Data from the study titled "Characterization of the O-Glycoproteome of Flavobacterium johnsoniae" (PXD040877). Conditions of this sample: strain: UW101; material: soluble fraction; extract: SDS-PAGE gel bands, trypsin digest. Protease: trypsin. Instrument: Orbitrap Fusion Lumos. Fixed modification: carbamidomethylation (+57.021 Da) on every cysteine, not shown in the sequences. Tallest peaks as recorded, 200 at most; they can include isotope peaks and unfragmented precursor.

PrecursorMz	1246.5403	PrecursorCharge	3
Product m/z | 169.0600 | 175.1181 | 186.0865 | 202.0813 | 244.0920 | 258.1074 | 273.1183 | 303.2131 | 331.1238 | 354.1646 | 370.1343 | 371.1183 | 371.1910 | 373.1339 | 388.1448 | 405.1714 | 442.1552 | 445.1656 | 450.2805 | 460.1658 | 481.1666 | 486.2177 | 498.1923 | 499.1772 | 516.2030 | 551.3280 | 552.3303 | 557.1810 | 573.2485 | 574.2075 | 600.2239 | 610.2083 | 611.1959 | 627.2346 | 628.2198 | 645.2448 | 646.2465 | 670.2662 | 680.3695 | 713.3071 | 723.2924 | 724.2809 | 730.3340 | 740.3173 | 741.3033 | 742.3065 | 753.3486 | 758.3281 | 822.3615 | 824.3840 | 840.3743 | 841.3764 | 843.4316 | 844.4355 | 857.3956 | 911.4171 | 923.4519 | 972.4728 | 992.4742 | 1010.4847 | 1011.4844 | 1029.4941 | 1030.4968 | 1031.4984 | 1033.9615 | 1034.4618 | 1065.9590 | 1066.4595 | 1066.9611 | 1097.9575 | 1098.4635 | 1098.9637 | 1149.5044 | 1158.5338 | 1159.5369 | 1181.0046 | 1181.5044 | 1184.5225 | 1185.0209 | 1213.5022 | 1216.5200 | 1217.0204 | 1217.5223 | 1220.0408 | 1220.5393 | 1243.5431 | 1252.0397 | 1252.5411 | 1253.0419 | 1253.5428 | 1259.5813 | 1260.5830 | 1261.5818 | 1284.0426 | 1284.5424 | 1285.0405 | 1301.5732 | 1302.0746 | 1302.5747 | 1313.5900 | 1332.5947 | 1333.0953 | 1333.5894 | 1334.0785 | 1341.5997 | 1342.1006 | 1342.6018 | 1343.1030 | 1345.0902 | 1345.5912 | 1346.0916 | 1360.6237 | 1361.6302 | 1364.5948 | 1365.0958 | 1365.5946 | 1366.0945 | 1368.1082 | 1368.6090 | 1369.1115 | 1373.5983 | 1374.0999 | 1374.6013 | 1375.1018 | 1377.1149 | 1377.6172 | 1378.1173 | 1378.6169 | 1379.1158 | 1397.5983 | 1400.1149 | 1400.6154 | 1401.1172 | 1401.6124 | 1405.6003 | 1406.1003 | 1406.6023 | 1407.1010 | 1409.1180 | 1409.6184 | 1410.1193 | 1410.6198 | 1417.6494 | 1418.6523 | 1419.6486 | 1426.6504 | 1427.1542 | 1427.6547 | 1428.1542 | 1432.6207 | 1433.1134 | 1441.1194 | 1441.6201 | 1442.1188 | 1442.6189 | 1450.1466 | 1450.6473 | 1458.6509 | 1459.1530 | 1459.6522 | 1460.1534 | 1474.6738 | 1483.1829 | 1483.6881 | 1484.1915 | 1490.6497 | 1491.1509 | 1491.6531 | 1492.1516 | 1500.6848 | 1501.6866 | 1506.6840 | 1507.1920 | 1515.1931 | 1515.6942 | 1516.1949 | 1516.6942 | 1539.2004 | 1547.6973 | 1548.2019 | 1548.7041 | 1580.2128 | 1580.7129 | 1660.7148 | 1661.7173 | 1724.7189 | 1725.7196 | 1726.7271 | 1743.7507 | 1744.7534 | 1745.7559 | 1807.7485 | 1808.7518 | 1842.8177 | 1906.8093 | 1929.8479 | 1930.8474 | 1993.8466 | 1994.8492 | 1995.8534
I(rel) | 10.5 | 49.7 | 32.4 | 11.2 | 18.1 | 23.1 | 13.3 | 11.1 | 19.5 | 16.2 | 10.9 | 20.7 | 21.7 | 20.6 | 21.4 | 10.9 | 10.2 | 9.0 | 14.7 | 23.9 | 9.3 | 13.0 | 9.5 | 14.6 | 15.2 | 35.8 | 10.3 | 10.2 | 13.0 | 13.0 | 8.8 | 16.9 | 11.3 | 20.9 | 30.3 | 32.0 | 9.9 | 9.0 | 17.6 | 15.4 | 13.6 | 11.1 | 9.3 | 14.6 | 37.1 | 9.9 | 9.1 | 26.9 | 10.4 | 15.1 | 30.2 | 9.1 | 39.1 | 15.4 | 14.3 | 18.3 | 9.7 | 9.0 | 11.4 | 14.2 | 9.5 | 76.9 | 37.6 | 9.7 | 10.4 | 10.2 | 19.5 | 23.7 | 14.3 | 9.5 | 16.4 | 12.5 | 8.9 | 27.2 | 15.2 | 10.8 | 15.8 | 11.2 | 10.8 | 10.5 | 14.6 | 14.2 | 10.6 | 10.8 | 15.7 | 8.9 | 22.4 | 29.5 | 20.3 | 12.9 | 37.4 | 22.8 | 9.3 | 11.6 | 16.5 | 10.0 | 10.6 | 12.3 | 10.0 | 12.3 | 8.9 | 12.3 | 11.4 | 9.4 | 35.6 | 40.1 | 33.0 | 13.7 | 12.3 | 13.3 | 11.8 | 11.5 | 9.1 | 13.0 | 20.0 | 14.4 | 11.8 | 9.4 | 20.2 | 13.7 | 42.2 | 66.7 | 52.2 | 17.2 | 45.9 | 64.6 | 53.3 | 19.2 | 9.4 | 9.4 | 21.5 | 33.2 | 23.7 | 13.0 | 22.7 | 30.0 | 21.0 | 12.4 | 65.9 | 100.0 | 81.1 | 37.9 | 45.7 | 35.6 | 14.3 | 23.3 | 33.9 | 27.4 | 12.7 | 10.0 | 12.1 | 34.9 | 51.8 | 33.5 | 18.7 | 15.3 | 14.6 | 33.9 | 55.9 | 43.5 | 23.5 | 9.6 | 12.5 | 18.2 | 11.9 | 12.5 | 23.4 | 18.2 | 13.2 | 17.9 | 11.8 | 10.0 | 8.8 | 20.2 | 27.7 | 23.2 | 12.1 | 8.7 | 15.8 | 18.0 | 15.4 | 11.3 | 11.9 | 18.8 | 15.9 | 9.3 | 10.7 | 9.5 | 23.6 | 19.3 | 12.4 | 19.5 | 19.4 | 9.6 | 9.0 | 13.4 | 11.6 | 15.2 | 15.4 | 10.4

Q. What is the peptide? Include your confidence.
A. ANSDQELVAGSVAATEHSVM[Oxidation]CM[Oxidation]GTTEGEYETFKR (confident)

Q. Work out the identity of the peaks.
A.
ion	m/z
y(1) +R	175.1181
y(2) +K	303.2131
y(3) +F	450.2805
y(4) +T	551.3280
y(5) +E	680.3695
y(6) +Y	843.4316
y(7) +E	972.4728
y(8) +G	1029.4941
y(9) +E	1158.5338
y(10) +T	1259.5813
y(11) +T	1360.6237
y(12) +G	1417.6494
y(14) +CM[Oxidation]	1724.7189
y(18)^2	1097.9575
y(22)^2	1284.0426
y(25)^2 +GSV	1405.6003
y(26)^2 +A	1441.1194
y(27)^2 +V	1490.6497
b(2) +AN	186.0865
b(3) +S	273.1183
b(4) +D	388.1448
b(5) +Q	516.2030
b(6) +E	645.2448
b(7) +L	758.3281
b(8) +V	857.3956
y(13)-CH4SO	1500.6848
y(14)-CH4SO	1660.7148
y(15)-CH4SO	1807.7485
y(17)-CH4SO	1993.8466
y(18)-CH4SO^2	1065.9590
y(22)-CH4SO^2	1252.0397
y(25)-CH4SO^2	1373.5983
y(26)-CH4SO^2	1409.1180
y(27)-CH4SO^2	1458.6509
b(2)-NH3	169.0600
b(4)-H2O	370.1343
b(4)-NH3	371.1183
b(5)-H2O	498.1923
b(5)-NH3	499.1772
b(6)-H2O	627.2346
b(6)-NH3	628.2198
b(7)-H2O	740.3173
b(7)-NH3	741.3033
b(8)-NH3	840.3743
a(7)	730.3340
internal-NS	202.0813
internal-DQ	244.0920
internal-QE	258.1074
internal-SDQ	331.1238
internal-QEL	371.1910
internal-DQE	373.1339
internal-NSDQ	445.1656
internal-SDQE	460.1658
internal-DQEL	486.2177
y(4) isotope	552.3303
b(6) isotope	646.2465
b(7)-NH3 isotope	742.3065
b(8)-NH3 isotope	841.3764
y(6) isotope	844.4355
y(8) isotope	1030.4968
y(8) 2nd isotope	1031.4984
y(18)-CH4SO^2 isotope	1066.4595
y(18)-CH4SO^2 2nd isotope	1066.9611
y(18)^2 isotope	1098.4635
y(18)^2 2nd isotope	1098.9637
y(9) isotope	1159.5369
y(22)-CH4SO^2 isotope	1252.5411
y(22)-CH4SO^2 2nd isotope	1253.0419
y(22)-CH4SO^2 3rd isotope	1253.5428
y(10) isotope	1260.5830
y(10) 2nd isotope	1261.5818
y(22)^2 isotope	1284.5424
y(22)^2 2nd isotope	1285.0405
y(11) isotope	1361.6302
y(25)-CH4SO^2 isotope	1374.0999
y(25)-CH4SO^2 2nd isotope	1374.6013
y(25)-CH4SO^2 3rd isotope	1375.1018
y(25)^2 isotope	1406.1003
y(25)^2 2nd isotope	1406.6023
y(25)^2 3rd isotope	1407.1010
y(26)-CH4SO^2 isotope	1409.6184
y(26)-CH4SO^2 2nd isotope	1410.1193
y(26)-CH4SO^2 3rd isotope	1410.6198
y(12) isotope	1418.6523
y(12) 2nd isotope	1419.6486
y(26)^2 isotope	1441.6201
y(26)^2 2nd isotope	1442.1188
y(26)^2 3rd isotope	1442.6189
y(27)-CH4SO^2 isotope	1459.1530
y(27)-CH4SO^2 2nd isotope	1459.6522
y(27)-CH4SO^2 3rd isotope	1460.1534
y(27)^2 isotope	1491.1509
y(27)^2 2nd isotope	1491.6531
y(27)^2 3rd isotope	1492.1516
y(13)-CH4SO isotope	1501.6866
y(14)-CH4SO isotope	1661.7173
y(14) isotope	1725.7196
y(14) 2nd isotope	1726.7271
y(15)-CH4SO isotope	1808.7518
y(17)-CH4SO isotope	1994.8492
y(17)-CH4SO 2nd isotope	1995.8534